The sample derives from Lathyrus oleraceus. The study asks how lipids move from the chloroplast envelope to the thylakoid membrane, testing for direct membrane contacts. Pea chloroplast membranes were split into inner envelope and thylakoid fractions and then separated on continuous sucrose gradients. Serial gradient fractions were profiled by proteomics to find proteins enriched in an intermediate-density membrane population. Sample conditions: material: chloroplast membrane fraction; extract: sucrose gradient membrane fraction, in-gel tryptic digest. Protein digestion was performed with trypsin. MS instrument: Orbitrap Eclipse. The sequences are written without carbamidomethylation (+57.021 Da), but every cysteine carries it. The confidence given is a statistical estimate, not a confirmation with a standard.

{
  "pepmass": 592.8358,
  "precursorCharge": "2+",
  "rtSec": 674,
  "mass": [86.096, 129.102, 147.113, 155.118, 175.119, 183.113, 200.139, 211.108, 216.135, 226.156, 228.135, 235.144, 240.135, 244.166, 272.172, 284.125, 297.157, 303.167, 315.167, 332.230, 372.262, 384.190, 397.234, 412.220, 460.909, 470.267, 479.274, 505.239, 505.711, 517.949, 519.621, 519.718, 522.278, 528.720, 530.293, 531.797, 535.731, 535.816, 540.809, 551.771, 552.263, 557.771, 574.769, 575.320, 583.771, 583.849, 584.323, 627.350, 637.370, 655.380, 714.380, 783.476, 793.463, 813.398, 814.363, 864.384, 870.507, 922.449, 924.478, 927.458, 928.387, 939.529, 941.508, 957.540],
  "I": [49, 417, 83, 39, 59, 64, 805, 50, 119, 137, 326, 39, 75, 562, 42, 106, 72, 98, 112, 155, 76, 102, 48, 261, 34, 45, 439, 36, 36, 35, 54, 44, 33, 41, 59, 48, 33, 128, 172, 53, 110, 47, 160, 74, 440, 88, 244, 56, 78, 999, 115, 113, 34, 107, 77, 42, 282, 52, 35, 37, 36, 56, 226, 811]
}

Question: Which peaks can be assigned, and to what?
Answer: 655.380 = y6+, 957.540 = y9+, 200.139 = a2+, 244.166 = y2+, 479.274 = y9++, 129.102 = y1-H2O+, 228.135 = b2+, 870.507 = y8+, 412.220 = internal KPGE, 584.323 = parent-NH3++, 941.508 = b9+, 226.156 = y2-H2O+, 535.816 = y10++, 216.135 = internal SK, 783.476 = y7+, 315.167 = b3+, 284.125 = internal PGE, 384.190 = b4-H2O+, 303.167 = internal SSK, 147.113 = y1+, 637.370 = y6-H2O+, 372.262 = y3+, 297.157 = b3-H2O+, 530.293 = b5+, 627.350 = b6+, 939.529 = y9-H2O+, 211.108 = b2-NH3+, 86.096 = L/I immonium, 470.267 = y9-H2O++, 924.478 = b9-NH3+

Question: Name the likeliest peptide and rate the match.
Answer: NLSSKPGEKPK
Confidence in the match: 0.99

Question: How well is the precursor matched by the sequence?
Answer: Calculated m/z 592.8353 implies an error of +0.8 ppm.

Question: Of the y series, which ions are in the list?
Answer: y1, y2, y3, y6, y7, y8, y9 and y10.

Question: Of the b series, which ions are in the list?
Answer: b2, b3, b5, b6 and b9.

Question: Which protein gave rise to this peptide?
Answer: Adenine nucleotide transporter bt1 (KIW84_060801, A0A9D4W3W1, Pisum sativum), residues 214 to 224.